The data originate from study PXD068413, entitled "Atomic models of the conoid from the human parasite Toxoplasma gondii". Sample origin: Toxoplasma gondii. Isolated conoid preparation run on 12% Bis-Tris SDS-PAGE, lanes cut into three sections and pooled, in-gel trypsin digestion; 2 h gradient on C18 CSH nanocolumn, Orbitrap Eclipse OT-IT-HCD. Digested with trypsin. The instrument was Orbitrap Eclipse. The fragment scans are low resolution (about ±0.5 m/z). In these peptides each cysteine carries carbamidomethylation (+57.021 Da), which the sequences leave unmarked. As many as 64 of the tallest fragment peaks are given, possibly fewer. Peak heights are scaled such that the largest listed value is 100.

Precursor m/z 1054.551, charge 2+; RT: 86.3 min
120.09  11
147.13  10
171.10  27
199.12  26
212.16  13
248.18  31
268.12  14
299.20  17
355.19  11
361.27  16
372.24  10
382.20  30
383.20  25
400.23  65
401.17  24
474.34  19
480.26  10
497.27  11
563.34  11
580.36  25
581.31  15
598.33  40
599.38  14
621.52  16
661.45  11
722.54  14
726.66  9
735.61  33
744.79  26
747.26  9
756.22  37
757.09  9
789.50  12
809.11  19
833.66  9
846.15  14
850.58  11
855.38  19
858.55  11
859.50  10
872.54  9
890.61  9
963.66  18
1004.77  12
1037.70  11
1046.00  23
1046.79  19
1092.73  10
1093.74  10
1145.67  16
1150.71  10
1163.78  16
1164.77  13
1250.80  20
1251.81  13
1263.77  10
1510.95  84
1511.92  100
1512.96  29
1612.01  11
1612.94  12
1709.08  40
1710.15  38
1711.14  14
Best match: TPSNPTPYSAELQTFLITK (99%)
Intensity explained: 60% | Bond coverage: 15 of 18 | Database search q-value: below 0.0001 | From protein: Apicomplexan specific coiled coil protein (TGME49_269330, A0A125YPX2) | Residues: 6-24 | Neutral mass: 2107.087 Da | Order not fixed by the main ion series: T1-P2, S3-N4, P7-Y8
Marked peaks: 1510.95 is y13, 400.23 is b4, 598.33 is b6, 1709.08 is y15, 1710.15 is y15 13C, 756.22 is y13++, 248.18 is y2, 382.20 is b4-H2O, 171.10 is a2, 199.12 is b2, 580.36 is b6-H2O, 401.17 is b4 13C, 1250.80 is y11, 474.34 is y4, 963.66 is y8, 621.52 is y5, 1163.78 is y10, 361.27 is y3, 1145.67 is y10-H2O or b11, 722.54 is y6, 846.15 is y15-H2O++, 268.12 is b3-H2O, 599.38 is b6 13C, 1164.77 is y10 13C, 1251.81 is y11 13C, 1612.94 is y14 13C, 497.27 is b5, 120.09 is imm. F, 850.58 is y7, 1612.01 is y14, 858.55 is b8, 372.24 is a4, 147.13 is y1, 1092.73 is y9, 480.26 is b5-NH3